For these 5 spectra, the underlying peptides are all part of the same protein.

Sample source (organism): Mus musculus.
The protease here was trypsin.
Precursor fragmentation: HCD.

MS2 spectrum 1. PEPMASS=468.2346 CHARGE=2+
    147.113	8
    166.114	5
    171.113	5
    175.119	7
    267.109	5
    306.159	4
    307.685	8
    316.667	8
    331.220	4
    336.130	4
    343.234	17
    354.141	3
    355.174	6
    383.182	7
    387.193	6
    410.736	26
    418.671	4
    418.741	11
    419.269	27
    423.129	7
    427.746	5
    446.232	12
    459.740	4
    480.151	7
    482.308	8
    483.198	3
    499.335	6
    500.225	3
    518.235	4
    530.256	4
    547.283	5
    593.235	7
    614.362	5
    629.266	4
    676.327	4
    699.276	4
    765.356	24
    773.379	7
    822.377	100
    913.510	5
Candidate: LGC(triox)DRPVK
Reliability: strong
Other possibilities: n/a
Ion assignments: y7 at 822.377, y6 at 765.356, y3 at 343.234, y1 at 147.113, y5 2+ at 307.685, y4-NH3 at 482.308, y6 2+ at 383.182, int C(triox)DR at 423.129, int GC(triox)DR at 480.151, b5 at 593.235, y4 at 499.335, b2 at 171.113, y5 at 614.362

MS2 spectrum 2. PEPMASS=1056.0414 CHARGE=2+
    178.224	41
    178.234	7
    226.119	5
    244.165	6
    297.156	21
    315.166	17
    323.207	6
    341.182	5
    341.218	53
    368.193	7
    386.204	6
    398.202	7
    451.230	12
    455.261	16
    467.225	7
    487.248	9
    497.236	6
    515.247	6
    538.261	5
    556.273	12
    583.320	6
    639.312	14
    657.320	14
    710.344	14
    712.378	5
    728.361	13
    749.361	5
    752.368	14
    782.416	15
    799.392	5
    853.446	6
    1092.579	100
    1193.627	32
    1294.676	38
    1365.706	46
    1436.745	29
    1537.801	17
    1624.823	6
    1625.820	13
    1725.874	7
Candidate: AAATATSTAATTPAAAAQQNPPK
Reliability: very strong
Other possibilities: n/a
Ion assignments: y11 at 1092.579, y3 at 341.218, y14 at 1365.706, y13 at 1294.676, y12 at 1193.627, y15 at 1436.745, b4-H2O at 297.156, b4 at 315.166, y16 at 1537.801, y4 at 455.261, y7 at 782.416, b8-H2O at 657.320, b9-H2O at 728.361, b7-H2O at 556.273, b6 at 487.248, y18 at 1725.874, b5-H2O at 368.193, y2 at 244.165, b5 at 386.204, y17 at 1624.823, y8 at 853.446, y3-H2O at 323.207, y5 at 583.320, int TPAA at 341.182, b10-H2O at 799.392

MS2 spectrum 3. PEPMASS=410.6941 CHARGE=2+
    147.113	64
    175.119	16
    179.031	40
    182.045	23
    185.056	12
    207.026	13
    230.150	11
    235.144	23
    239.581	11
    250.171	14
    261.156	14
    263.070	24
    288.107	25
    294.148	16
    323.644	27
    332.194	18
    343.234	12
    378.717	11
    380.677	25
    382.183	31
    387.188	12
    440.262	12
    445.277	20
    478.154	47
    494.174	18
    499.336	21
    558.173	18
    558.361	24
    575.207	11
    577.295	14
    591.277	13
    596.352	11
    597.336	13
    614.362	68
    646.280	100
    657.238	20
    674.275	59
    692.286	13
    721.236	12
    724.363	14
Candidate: GC(mmts)DRPVK
Reliability: very strong
Other possibilities: n/a
Ion assignments: a6 at 646.280, y5 at 614.362, y1 at 147.113, b6 at 674.275, b4 at 478.154, a2 at 179.031, y6 2+ at 382.183, b5 2+ at 288.107, y4 at 499.336, y4 2+ at 250.171, b2 at 207.026, y5-NH3 at 597.336, y3 at 343.234, b4 2+ at 239.581, b5 at 575.207, y5-H2O at 596.352

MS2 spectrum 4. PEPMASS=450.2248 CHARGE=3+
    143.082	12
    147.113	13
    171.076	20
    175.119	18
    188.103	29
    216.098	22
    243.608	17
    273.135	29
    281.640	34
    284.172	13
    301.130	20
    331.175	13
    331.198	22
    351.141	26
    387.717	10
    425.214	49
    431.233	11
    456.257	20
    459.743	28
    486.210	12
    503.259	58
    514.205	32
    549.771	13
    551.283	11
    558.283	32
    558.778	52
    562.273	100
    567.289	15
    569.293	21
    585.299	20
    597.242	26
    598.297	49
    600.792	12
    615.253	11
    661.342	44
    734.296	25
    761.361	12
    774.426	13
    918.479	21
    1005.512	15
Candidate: NTQSGSLVHSYR
Reliability: very strong
Other possibilities: n/a
Ion assignments: y4 at 562.273, y9 2+ at 503.259, y10-NH3 2+ at 558.778, y3 at 425.214, y5 at 661.342, y4 2+ at 281.640, y10-H2O 2+ at 558.283, a2 at 188.103, y8 2+ at 459.743, b2 at 216.098, y8 at 918.479, y1 at 175.119, y9 at 1005.512, y10 2+ at 567.289, y5 2+ at 331.175, y6 at 774.426, y7 2+ at 431.233, y6 2+ at 387.717

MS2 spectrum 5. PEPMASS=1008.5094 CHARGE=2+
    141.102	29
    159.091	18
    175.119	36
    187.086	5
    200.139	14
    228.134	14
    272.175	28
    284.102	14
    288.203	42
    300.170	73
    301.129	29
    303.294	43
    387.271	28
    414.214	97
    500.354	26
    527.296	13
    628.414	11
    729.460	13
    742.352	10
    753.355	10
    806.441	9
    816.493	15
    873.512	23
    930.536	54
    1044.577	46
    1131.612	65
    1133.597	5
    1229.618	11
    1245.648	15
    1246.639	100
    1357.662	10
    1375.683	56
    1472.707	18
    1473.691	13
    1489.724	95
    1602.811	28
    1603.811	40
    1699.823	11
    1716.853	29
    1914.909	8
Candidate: IWNLNEN(deam)SNGGSTQLVLR
Reliability: very strong
Other possibilities: n/a
Ion assignments: y12 at 1246.639, b3 at 414.214, y14 at 1489.724, b2 at 300.170, y11 at 1131.612, y13 at 1375.683, y9 at 930.536, y10 at 1044.577, y2 at 288.203, y15 13C at 1603.811, y1 at 175.119, int WN at 301.129, y16 at 1716.853, y15 at 1602.811, y3 at 387.271, a2 at 272.175, y4 at 500.354, y8 at 873.512, y14-NH3 at 1472.707, imm W at 159.091, y7 at 816.493, int NL at 228.134, int NL-CO at 200.139, y6 at 729.460, b4 at 527.296, y5 at 628.414, y12-NH3 at 1229.618, y16-NH3 at 1699.823, y13-H2O at 1357.662, b6-NH3 at 753.355

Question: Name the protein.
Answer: F-box-like/WD repeat-containing protein TBL1X (Tbl1x, Q9QXE7).

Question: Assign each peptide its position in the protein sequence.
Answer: AAATATSTAATTPAAAAQQNPPK (117-139), IWNLNENSNGGSTQLVLR (208-225), LGCDRPVK (349-356), GCDRPVK (350-356), NTQSGSLVHSYR (483-494).

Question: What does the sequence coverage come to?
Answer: The sequence coverage is 61 of 527 residues, equal to 12%.